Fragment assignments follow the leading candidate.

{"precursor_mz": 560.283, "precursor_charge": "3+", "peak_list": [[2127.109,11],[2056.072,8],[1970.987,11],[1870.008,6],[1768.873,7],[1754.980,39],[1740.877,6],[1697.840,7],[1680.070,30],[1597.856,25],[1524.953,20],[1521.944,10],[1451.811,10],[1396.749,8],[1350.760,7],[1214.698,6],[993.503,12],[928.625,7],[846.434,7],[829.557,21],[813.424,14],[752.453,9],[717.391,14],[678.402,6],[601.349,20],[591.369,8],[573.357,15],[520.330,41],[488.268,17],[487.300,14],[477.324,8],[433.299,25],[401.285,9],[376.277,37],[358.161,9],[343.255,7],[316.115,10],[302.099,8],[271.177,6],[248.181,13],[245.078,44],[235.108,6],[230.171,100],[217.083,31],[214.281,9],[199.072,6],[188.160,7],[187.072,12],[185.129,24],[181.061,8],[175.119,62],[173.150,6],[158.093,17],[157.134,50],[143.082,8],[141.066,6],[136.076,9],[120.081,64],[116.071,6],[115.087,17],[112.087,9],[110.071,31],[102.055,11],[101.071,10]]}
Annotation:
mz,ion
376.277,y1
433.299,y2
520.330,y3
591.369,y4
678.402,y5
245.078,b2
358.161,b3
573.357,y4-H2O
217.083,a2
102.055,E immonium
230.171,cleaved tag
Peptide call: DELADEITNSASGK(+229.16)
Probability correct: 0.99
Alternative assignments: -
Cleavages seen: 7 of 13
Organism: Homo sapiens
Measured neutral mass: 1677.827 Da

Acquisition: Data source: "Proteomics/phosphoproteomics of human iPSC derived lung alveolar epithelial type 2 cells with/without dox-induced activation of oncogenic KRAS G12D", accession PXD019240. organism=Homo sapiens. Sample conditions: strain: iPSC line with NKX2-1 GFP and SFTPC tdTomato reporters; material: iPSC-derived alveolar epithelial type 2 cells; genotype: doxycycline-inducible KRAS G12D in AAVS1; extract: whole proteome; tmt mix: doxycycline vs vehicle. Proteins were digested with trypsin. For these measurements the instrument was Q Exactive HF-X. Fragments with a clear isotope pattern were recalculated as singly charged ions.